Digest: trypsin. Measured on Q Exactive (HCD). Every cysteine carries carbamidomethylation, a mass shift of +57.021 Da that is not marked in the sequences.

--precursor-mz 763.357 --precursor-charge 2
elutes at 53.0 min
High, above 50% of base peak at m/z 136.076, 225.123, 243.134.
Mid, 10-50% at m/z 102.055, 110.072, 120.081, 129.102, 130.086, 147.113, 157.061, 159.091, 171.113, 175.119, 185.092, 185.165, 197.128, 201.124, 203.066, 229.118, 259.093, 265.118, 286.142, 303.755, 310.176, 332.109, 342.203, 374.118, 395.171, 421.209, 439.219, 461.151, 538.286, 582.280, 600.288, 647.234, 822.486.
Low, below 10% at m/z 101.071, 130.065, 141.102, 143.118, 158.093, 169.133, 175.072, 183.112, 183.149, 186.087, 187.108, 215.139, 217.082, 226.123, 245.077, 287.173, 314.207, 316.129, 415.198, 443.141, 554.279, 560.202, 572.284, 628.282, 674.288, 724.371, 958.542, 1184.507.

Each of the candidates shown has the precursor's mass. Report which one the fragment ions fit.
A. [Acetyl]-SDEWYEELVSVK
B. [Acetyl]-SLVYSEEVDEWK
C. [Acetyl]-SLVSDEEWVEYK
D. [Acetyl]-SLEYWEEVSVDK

Answer: C, [Acetyl]-SLVSDEEWVEYK.

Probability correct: 0.99
Marked peaks:
mz,ion
225.123,b2-H2O+
136.076,immonium Y
243.134,b2+
147.113,y1+
129.102,y1-H2O+
201.124,internal-VE-CO
310.176,y2+
421.209,y3-H2O+
130.086,y1-NH3+
461.151,internal-SDEE
159.091,immonium W
229.118,internal-VE
342.203,b3+
374.118,internal-DEE
332.109,internal-SDE
102.055,a1+
439.219,y3+
259.093,internal-EE
203.066,internal-SD
538.286,y4+
187.108,internal-VS
215.139,a2+
314.207,a3+
1184.507,y9+
245.077,internal-DE
724.371,y5+
316.129,internal-EW
217.082,internal-DE-CO
415.198,internal-EWV
175.072,internal-SD-CO
560.202,internal-DEEW